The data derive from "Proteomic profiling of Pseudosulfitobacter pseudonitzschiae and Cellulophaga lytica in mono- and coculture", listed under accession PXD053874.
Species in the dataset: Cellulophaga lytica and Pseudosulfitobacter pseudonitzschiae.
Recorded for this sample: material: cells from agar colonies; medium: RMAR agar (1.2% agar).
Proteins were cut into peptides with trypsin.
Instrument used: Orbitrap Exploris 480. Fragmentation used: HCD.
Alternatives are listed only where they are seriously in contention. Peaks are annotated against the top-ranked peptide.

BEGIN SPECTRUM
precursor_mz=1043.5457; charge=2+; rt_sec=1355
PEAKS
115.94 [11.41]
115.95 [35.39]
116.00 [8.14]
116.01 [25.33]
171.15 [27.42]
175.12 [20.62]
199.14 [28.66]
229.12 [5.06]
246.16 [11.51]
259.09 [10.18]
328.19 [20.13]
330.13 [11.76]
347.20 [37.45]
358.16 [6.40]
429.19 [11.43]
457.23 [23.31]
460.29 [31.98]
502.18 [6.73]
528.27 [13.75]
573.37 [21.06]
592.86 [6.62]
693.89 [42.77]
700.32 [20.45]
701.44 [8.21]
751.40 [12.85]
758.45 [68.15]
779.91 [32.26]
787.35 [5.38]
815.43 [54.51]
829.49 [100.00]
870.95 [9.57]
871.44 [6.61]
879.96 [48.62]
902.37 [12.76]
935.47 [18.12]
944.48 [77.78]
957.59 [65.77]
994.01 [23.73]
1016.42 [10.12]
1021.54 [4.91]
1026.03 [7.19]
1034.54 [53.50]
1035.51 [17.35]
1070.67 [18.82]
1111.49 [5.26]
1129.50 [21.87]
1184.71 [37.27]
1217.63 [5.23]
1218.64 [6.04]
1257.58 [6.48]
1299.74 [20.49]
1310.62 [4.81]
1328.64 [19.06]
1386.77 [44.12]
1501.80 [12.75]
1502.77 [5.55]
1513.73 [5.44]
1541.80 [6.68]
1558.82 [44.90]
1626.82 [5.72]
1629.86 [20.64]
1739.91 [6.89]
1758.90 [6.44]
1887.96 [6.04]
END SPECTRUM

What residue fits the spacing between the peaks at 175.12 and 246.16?
Subtraction gives 71.04, which matches the residue mass of alanine (A) (71.04).

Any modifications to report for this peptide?
None.

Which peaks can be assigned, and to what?
175.12: y1 +R, 246.16: y2 +A, 347.20: y3 +T, 460.29: y4 +I, 573.37: y5 +I, 701.44: y6 +Q, 758.45: y7 +G, 829.49: y8 +A, 957.59: y9 +K, 1070.67: y10 +L, 1184.71: y11 +N, 592.86: y11^2, 1299.74: y12 +D, 1386.77: y13 +S, 693.89: y13^2, 1501.80: y14 +D, 751.40: y14^2, 1558.82: y15 +G, 779.91: y15^2, 1629.86: y16 +A, 815.43: y16^2, 1758.90: y17 +E, 879.96: y17^2, 1887.96: y18 +E, 944.48: y18^2, 994.01: y19^2 +V, 199.14: b2 +VV, 328.19: b3 +E, 457.23: b4 +E, 528.27: b5 +A, 700.32: b7 +GD, 787.35: b8 +S, 902.37: b9 +D, 1016.42: b10 +N, 1129.50: b11 +L, 1328.64: b13 +KA, 1513.73: b15 +GQ, 1626.82: b16 +I, 1541.80: y15-NH3, 870.95: y17-H2O^2, 871.44: y17-NH3^2, 935.47: y18-H2O^2, 1111.49: b11-H2O, 1310.62: b13-H2O, 171.15: a2, 1034.54: parent-H2O^2, 229.12: internal VE, 259.09: internal EE, 330.13: internal EEA, 358.16: internal VEE

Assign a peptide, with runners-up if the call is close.
VVEEAGDSDNLKAGQIITAR, 0.99

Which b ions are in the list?
b2, b3, b4, b5, b7, b8, b9, b10, b11, b13, b15 and b16.

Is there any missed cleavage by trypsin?
It contains 1, located after K12.